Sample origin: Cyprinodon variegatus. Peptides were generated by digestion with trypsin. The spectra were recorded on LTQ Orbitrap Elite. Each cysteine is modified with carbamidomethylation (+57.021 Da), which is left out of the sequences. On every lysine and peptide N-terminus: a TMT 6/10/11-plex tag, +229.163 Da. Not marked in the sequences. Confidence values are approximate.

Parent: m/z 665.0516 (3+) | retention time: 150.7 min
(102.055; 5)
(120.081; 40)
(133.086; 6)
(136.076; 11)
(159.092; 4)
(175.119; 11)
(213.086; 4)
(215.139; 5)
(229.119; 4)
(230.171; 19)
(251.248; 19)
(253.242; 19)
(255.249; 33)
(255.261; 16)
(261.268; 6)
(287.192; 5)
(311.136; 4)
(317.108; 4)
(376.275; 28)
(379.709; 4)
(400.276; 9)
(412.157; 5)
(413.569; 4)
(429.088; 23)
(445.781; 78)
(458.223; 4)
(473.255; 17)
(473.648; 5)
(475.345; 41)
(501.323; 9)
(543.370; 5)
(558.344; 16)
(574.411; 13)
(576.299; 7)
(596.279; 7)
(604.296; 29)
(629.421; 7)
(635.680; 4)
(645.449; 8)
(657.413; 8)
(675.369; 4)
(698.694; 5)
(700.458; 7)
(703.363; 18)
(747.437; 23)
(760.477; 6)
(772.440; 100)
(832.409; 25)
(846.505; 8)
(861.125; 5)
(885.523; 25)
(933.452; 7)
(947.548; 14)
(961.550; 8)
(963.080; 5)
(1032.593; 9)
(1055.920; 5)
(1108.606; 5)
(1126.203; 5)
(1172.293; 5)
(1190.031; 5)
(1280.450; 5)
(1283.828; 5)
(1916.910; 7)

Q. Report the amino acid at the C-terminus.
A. K = lysine.

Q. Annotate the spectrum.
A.
b6: 772.44
y2: 475.35
imm(F): 120.08
y1: 376.28
b7: 885.52
cleaved tag: 230.17
b4: 558.34
y3: 574.41
b8: 1032.59
b3: 501.32
b2: 400.28
b5: 657.41
y4: 645.45
y8: 961.55
a5: 629.42
y5: 760.48
b1: 287.19
internal GGSD: 317.11

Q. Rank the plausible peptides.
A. GITGVDLFGGSDAVVK, firm, 99%
Likely also present: GGEMVETLTVGSTTLIR (3+, m/z 665.03): y1 175.12, b3 473.26, b4 604.30, b5 703.36, y7 747.44, b6 832.41, y8 846.51, b7 933.45, y9 947.55